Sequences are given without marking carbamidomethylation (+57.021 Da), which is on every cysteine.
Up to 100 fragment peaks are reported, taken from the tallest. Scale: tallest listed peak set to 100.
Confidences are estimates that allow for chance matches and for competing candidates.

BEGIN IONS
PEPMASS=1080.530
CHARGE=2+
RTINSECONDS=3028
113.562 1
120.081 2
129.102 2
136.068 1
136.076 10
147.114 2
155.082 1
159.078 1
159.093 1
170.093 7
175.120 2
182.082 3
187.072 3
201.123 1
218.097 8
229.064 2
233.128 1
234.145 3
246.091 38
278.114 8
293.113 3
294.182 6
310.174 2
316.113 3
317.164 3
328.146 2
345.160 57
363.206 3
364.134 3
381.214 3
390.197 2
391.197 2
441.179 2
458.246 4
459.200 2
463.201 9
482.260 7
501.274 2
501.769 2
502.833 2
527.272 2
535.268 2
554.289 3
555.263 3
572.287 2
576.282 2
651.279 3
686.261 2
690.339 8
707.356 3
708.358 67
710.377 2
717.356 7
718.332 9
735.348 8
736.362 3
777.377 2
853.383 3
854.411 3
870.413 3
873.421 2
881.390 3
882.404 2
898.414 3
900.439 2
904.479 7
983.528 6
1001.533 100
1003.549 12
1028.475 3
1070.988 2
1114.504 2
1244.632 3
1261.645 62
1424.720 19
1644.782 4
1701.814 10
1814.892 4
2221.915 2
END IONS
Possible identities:
- NMVIGGYYPYPPVPETFSK selected as M+1: 0.90
PTMs: none; Molecular formula: C103H147N21O28S; Monoisotopic mass: 2158.0445 Da; Intensity explained: 81%; Bonds covered: 14 of 18; Species: Homo sapiens; Order taken from the database: N1-M2, P9-Y10, P12-V13, P14-E15
Interpreted peaks: 1001.53 y9, 708.36 y6, 1261.65 y11, 345.16 b3, 246.09 b2, 1424.72 y12, 136.08 Y immonium, 1701.81 y15, 718.33 b7-NH3, 735.35 b7, 690.34 y6-H2O, 218.10 a2, 278.11 int. GGY, 482.26 y4, 904.48 y8, 294.18 int. PPV, 983.53 y9-H2O, 1814.89 y16, 1644.78 y14, 458.25 b4, 707.36 a7, 234.15 y2, 363.21 y3-H2O, 870.41 a8, 1244.63 y11-NH3, 898.41 b8, 317.16 a3, 381.21 y3, 881.39 b8-NH3, 555.26 b6-NH3, 572.29 b6, 501.27 y9++, 391.20 int. IGGY, 441.18 int. GGYY, 147.11 y1, 129.10 y1-H2O, 229.06 b2-NH3, 120.08 F immonium

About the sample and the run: Sample from Homo sapiens. The protein sample was treated with trypsin for digestion. Precursors were fragmented using HCD.